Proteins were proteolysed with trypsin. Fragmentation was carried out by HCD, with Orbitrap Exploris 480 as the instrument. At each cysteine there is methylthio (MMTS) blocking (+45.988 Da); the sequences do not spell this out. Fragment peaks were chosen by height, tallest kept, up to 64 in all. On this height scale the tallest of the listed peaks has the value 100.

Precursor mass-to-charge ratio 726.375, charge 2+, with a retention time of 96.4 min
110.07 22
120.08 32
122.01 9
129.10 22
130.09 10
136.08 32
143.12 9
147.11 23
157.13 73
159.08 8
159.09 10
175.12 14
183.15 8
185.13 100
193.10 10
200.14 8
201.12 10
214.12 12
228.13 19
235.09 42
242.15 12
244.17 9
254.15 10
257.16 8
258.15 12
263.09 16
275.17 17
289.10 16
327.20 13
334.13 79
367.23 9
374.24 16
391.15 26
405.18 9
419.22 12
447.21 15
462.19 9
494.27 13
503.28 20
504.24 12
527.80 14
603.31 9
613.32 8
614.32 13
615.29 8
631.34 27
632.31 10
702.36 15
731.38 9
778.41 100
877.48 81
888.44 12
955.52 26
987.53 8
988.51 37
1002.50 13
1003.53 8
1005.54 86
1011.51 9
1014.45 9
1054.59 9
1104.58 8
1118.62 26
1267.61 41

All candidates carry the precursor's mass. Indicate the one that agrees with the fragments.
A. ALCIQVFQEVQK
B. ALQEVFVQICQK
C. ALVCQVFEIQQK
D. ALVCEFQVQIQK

A, namely ALCIQVFQEVQK. b and y ions that find a matching peak: 13 for A, 4 for B, 4 for C and 4 for D.

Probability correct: 99%
Fragment assignments: 120.08 (imm F); 129.10 (y1-H2O); 130.09 (y1-NH3); 147.11 (y1); 157.13 (a2); 185.13 (b2); 200.14 (internal QV-CO); 228.13 (internal QV); 235.09 (internal LC-CO); 242.15 (internal IQ); 257.16 (y2-H2O); 258.15 (y2-NH3); 263.09 (internal LC); 275.17 (y2); 334.13 (b3); 374.24 (y3); 391.15 (internal CIQ); 419.22 (a4); 447.21 (b4); 494.27 (y8-H2O 2+); 503.28 (y4); 613.32 (y5-H2O); 614.32 (y5-NH3); 631.34 (y5); 778.41 (y6); 877.48 (y7); 987.53 (y8-H2O); 988.51 (y8-NH3); 1005.54 (y8); 1118.62 (y9); 1267.61 (y10)